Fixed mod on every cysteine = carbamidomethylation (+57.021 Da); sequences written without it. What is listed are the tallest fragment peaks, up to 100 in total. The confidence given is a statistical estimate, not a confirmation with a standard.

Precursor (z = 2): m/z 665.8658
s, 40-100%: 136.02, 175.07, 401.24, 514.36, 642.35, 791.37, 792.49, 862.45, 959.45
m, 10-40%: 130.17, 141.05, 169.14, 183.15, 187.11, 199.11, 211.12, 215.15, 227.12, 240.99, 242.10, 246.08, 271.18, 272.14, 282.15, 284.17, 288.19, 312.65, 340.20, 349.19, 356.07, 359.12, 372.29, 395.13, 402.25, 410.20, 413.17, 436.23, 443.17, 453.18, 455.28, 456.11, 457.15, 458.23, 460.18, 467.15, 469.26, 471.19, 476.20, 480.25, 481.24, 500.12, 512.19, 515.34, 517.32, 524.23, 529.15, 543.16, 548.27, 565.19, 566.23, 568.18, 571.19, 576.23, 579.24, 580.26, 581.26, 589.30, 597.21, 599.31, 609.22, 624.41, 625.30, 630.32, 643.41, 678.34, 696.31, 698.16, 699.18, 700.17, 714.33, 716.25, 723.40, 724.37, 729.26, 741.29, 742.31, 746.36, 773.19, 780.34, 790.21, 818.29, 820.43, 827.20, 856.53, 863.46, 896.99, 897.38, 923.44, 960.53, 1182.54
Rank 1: (pyro)-QFIPALLETSTK
Reliability: very likely
Monoisotopic mass: 1329.7180 Da
Precursor error: -0.7 ppm
Intensity explained: 17%
Protein: DUF1995 domain-containing protein (Tery_2247, Q112U8)
Protein's organism: Trichodesmium erythraeum
Interpreted peaks: 862.45 = y8 | 791.37 = y7 | 959.45 = y9 | 678.34 = y6 | 565.19 = y5 | 436.23 = y4 | 480.25 = y9++ | 863.46 = y8 isotope | 512.19 = a5 | 960.53 = y9 isotope | 242.10 = b2-NH3 | 240.99 = b2-H2O | 469.26 = b4

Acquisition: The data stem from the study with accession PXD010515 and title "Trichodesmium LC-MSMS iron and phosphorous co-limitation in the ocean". Organism of origin: Trichodesmium erythraeum IMS101. Recorded for this sample: strain: IMS101. The enzyme used for digestion was trypsin. Recorded on Orbitrap Fusion. Fragment masses are of low resolution, good to about 0.5 m/z.